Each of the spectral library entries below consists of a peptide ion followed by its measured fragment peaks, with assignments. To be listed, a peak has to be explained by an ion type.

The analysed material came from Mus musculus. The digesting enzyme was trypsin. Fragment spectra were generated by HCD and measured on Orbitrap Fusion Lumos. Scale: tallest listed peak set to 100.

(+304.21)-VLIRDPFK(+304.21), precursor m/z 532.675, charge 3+
120.081 31 immonium F
305.215 56 cleaved tag
376.288 16 a1
404.283 61 b1
451.293 56 b5^2
451.321 78 y1
517.368 100 b2
598.390 15 y2
695.443 58 y3
884.556 16 b5-17
How sure: 99%

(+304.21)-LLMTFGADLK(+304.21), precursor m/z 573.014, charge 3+
104.053 6 immonium M
120.081 69 immonium F
205.098 10 int FG
221.128 8 int TF-28
244.093 8 int GAD
249.124 5 int TF
305.215 12 cleaved tag
306.146 5 int TFG
390.305 8 a1
391.160 6 int FGAD
418.299 30 b1
451.321 100 y1
531.384 50 b2
564.405 33 y2
634.429 3 a3
661.423 5 y3-18
662.425 53 b3
679.432 29 y3
735.477 3 a4
745.462 39 b4-18
750.470 8 y4
763.472 54 b4
807.492 16 y5
892.532 3 b5-18
910.543 4 b5
967.561 10 b6
1153.628 11 b8
How sure: 99%

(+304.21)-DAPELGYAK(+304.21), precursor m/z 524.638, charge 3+
136.076 75 immonium Y
171.112 2 int LG
193.097 19 int GY-28
207.113 6 int YA-28
221.092 5 int GY
227.103 7 int PE
235.108 2 int YA
305.214 9 cleaved tag
343.214 2 y3^2
420.241 21 b1
451.320 71 y1
463.284 3 a2
491.279 58 b2
522.358 72 y2
685.422 13 y3
689.380 15 a4
699.365 2 b4-18
717.375 100 b4
742.442 22 y4
802.463 3 a5
830.458 14 b5
855.527 2 y5
869.470 2 b6-18
870.472 2 b6-18 isotope
887.480 45 b6
How sure: 99%